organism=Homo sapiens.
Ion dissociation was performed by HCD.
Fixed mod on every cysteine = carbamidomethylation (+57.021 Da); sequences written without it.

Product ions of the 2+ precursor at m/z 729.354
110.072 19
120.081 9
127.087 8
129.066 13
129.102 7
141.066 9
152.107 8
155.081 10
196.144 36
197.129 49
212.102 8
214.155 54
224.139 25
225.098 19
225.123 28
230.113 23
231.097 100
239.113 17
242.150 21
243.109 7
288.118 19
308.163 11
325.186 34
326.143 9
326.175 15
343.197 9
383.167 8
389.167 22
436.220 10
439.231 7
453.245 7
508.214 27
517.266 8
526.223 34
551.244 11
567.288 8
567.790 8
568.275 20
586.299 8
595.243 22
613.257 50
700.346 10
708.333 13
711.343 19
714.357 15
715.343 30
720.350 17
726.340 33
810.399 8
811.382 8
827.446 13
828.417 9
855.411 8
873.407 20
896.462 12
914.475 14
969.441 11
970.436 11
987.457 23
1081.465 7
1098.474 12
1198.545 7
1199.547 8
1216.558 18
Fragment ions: 231.10 (y2) | 214.16 (a2) | 613.26 (y6) | 526.22 (y5) | 325.19 (b3-H2O) | 726.34 (y7) | 715.34 (b6-NH3) | 225.12 (b2-NH3) | 508.21 (y5-H2O) | 224.14 (b2-H2O) | 987.46 (y9) | 230.11 (int(TQ)) | 389.17 (y4) | 595.24 (y6-H2O) | 242.15 (b2) | 568.28 (b5-NH3) | 873.41 (y8) | 225.10 (int(SH)) | 288.12 (y3) | 110.07 (imm(H)) | 1216.56 (y11) | 239.11 (int(HT)) | 720.35 (p-H2O(2+)) | 714.36 (b6-H2O) | 914.48 (b8-H2O) | 708.33 (y7-H2O) | 827.45 (b7-H2O) | 1098.47 (y10-NH3) | 970.44 (y9-H2O M+1) | 969.44 (y9-H2O) | 155.08 (int(GP)) | 343.20 (b3) | 828.42 (b7-NH3) | 120.08 (imm(F)) | 326.14 (int(SHT)) | 212.10 (int(TQ-H2O)) | 127.09 (int(GP-CO)) | 383.17 (int(SHTG)) | 567.29 (b5-H2O) | 1199.55 (y11-H2O M+1) | 243.11 (int(QN)) | 453.25 (b4-H2O) | 1198.55 (y11-H2O) | 439.23 (int(LSHT))
Peptide: QLTQNFLSHTGPD (confidence 0.99)
Mods: none
Elemental formula: C63H96N18O22
Share of listed intensity explained: 77%
Protein match: G protein-coupled receptor kinase 6 (GRK6, P43250)
Protein positions: 104-116
Protein's organism: Homo sapiens
Residues whose order the peaks leave open: Q1-L2, P12-D13